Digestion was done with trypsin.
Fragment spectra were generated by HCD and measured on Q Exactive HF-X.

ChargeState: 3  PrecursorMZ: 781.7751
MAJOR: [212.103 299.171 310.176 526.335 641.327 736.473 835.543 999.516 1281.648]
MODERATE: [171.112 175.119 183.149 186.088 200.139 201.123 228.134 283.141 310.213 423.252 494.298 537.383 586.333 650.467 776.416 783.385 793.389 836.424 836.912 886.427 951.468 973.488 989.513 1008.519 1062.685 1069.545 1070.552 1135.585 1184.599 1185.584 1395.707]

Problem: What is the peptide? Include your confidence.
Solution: NAIKVPIVINPNAYDNLAIYK
How sure: 0.99

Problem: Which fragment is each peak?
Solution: 186.088 (b2); 200.139 (internal-IN-CO); 212.103 (internal-NP); 228.134 (internal-IN); 283.141 (internal-PNA); 299.171 (b3); 310.176 (y2); 310.213 (internal-VPI); 494.298 (y4); 526.335 (b5); 641.327 (y11²⁺); 736.473 (b7); 835.543 (b8); 999.516 (y8); 1070.552 (y9); 1184.599 (y10); 1281.648 (y11)

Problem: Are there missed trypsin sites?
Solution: n = 1; after K4.

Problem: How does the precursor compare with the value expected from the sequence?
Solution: The mass error is +1.6 ppm, as the calculated m/z is 781.7739.

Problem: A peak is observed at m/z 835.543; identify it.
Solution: The m/z 835.543 peak is b8, meaning the first 8 residues (NAIKVPIV), charge 1+.